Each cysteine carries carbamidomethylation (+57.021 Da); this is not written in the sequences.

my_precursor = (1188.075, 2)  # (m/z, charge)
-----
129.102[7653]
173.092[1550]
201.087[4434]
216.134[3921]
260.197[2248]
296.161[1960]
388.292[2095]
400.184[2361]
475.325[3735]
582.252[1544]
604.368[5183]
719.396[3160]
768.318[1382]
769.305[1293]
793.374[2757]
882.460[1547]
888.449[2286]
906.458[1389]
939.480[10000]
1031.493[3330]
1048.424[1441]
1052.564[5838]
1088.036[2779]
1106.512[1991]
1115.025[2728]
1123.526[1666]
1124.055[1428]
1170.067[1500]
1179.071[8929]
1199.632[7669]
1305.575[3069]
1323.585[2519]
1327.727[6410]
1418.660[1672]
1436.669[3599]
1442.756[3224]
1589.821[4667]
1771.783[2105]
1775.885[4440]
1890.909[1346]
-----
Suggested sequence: EALGNDGEFN(deam)KFLGYDESKIK
Posterior probability: 99%
Mods: deamidation on N10
Molecular formula: C106H159N25O37
Monoisotopic mass: 2374.1329 Da
Bond coverage: 17 of 20
Observed mass: 2374.135 Da
Stretches of unproven order: E1-A2, G4-N5, G7-E8
Fragment annotation:
mz,ion
129.102,y1-H2O
173.092,a2
201.087,b2
216.134,int SK
260.197,y2
296.161,b3-H2O
388.292,y3
400.184,int LGND
475.325,y4
582.252,b6-H2O
604.368,y5
719.396,y6
768.318,b8-H2O
769.305,b8-NH3
882.460,y7
888.449,y15++
939.480,y8
1031.493,y18++
1048.424,b10
1052.564,y9
1088.036,y19++
1106.512,b20-NH3++
1115.025,b20++
1179.071,p-H2O++
1199.632,y10
1305.575,b12-H2O
1323.585,b12
1327.727,y11
1418.660,b13-H2O
1436.669,b13
1442.756,y12
1589.821,y13
1771.783,b16
1775.885,y15
1890.909,y16

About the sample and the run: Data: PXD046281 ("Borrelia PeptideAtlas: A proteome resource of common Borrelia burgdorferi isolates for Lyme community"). The sample derives from Borreliella burgdorferi. Conditions of this sample: run type: fraction series; strain: B31-5A4; extract: total proteome, high pH reversed-phase fractionation; fraction: fraction 12.